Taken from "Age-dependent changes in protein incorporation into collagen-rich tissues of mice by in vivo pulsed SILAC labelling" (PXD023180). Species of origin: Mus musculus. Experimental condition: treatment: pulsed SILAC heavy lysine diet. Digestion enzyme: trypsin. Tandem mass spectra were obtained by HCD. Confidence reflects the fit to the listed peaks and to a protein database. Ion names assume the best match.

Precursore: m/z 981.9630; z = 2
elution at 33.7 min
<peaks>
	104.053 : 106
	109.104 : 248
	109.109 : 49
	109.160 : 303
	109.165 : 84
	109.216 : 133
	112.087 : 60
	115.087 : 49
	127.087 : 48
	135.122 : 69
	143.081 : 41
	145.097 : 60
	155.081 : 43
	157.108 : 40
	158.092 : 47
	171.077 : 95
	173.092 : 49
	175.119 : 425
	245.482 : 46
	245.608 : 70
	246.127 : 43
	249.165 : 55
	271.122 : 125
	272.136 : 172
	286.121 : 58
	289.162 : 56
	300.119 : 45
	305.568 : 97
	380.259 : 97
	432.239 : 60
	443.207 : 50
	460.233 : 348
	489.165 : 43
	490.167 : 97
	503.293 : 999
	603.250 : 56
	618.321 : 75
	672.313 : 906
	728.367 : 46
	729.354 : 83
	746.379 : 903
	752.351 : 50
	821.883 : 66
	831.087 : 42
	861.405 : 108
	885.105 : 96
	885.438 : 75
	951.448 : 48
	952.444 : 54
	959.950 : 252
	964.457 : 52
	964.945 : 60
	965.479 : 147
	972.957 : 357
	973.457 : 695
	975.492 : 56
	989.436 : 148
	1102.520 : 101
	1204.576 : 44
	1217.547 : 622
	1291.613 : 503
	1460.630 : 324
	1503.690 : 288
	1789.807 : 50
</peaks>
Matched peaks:
ion	m/z
imm. M	104.053
imm. R-NH3	112.087
a2	145.097
b2-H2O	155.081
y1-H2O	157.108
y1-NH3	158.092
b2	173.092
y1	175.119
y2-NH3	272.136
b3-H2O	286.121
y2	289.162
int. PDS	300.119
a4	432.239
b4-NH3	443.207
b4	460.233
y4	503.293
y5	618.321
b6	672.313
y6-H2O	728.367
y6-NH3	729.354
y6	746.379
y13^2+	752.351
y14-NH3^2+	821.883
y7	861.405
prec-H2O^2+	972.957
prec-NH3^2+	973.457
b9	989.436
b10	1102.520
y10	1204.576
b11	1217.547
y11	1291.613
b13	1460.630
y13	1503.690
Peptide call: ATMRPDSTEIDQDTINR
Estimated confidence: firm
Close rivals: n/a
PTMs: none
Molecular formula: C78H131N25O32S
Theoretical neutral mass: 1961.9113 Da
Intensity explained: 74%
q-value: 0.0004
Organism: Mus musculus
Specificity: one end was not made by the enzyme
Order taken from the database: A1-T2, M3-R4, P5-D6, T8-E9, T14-I15